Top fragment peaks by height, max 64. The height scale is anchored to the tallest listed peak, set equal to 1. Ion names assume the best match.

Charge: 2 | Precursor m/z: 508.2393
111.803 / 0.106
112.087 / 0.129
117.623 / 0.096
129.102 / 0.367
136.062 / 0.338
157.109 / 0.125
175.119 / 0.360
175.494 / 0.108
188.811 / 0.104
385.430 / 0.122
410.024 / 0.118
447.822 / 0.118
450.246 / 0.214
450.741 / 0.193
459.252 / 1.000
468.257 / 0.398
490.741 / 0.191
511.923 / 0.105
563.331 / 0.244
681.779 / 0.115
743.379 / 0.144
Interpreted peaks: -
Ranking: no reliable match

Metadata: The sample was prepared from Homo sapiens. Sample conditions: material: cultured cells (cell line). Acquisition was done on Q Exactive HF.